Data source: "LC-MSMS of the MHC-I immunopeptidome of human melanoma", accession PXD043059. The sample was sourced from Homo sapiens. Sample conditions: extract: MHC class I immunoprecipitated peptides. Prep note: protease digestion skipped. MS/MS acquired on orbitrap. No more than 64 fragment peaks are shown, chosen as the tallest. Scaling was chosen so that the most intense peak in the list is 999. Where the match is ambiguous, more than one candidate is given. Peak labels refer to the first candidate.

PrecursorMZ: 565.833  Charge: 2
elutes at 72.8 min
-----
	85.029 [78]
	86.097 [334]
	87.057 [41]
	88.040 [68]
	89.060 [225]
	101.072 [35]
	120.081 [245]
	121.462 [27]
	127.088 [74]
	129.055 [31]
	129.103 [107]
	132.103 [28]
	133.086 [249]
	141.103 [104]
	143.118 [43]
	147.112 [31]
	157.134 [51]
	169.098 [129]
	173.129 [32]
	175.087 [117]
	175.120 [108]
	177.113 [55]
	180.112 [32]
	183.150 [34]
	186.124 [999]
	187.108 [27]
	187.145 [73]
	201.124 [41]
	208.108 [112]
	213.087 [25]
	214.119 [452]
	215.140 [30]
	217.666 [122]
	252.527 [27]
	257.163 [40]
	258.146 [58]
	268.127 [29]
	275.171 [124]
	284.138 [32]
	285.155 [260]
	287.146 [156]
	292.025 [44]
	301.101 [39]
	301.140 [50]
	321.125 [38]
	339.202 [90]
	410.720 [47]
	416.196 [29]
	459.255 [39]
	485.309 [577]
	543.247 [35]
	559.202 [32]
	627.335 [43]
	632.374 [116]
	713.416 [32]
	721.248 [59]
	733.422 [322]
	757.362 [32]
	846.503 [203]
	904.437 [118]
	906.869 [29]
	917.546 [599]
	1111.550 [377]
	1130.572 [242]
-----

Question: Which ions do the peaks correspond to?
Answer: 147.112 y1 +K, 275.171 y2 +Q, 485.309 y4 +PI, 632.374 y5 +F, 733.422 y6 +T, 846.503 y7 +I, 917.546 y8 +A, 214.119 b2 +NV, 285.155 b3 +A, 129.103 y1-H2O, 258.146 y2-NH3, 268.127 b3-NH3, 87.057 a1, 186.124 a2, 257.163 a3, 187.145 int IT-CO, 215.140 int IT, 339.202 int PIQ, 86.097 L/I immonium, 101.072 Q immonium, 120.081 F immonium

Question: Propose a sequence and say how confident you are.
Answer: NVAITFPIQK (99%)

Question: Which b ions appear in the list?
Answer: b2 and b3.

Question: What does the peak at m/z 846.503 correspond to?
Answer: The m/z 846.503 peak is y7, meaning the last 7 residues (ITFPIQK), charge 1+.

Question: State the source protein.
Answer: Mitochondrial nicotinamide adenine dinucleotide transporter SLC25A51 (SLC25A51, Q9H1U9), residues 44 to 53.

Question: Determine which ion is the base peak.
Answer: The signal at m/z 186.124 corresponds to a2, namely the first 2 residues (NV), charge 1+, minus CO.